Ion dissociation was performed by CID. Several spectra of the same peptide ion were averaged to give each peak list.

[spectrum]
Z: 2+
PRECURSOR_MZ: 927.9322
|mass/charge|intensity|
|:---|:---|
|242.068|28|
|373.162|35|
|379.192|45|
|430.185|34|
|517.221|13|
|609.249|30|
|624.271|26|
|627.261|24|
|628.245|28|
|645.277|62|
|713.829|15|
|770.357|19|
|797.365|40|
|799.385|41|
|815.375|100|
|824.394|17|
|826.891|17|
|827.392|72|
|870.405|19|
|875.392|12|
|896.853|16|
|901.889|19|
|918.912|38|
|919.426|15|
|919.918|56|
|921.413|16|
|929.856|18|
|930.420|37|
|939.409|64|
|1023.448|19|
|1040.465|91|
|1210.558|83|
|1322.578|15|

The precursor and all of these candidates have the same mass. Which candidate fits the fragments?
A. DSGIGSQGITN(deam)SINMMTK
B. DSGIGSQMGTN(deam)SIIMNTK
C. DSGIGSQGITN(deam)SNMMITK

Choose A, DSGIGSQGITN(deam)SINMMTK. b and y ions matched: 13 for A, 7 for B and 11 for C.

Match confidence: near certain
Ions assigned: b9 at 815.375; y9 at 1040.465; y11 at 1210.558; y8 at 939.409; b7 at 645.277; y3 at 379.192; b9-18 at 797.365; prec-18^2 at 918.912; b4 at 373.162; b5 at 430.185; b3-18 at 242.068; b7-17 at 628.245; y5 at 624.271; b7-18 at 627.261; y9-17 at 1023.448; y17^2 at 870.405; y7 at 824.394; y16^2 at 826.891; y8-18 at 921.413; prec-18^2 13C at 919.426; b6 at 517.221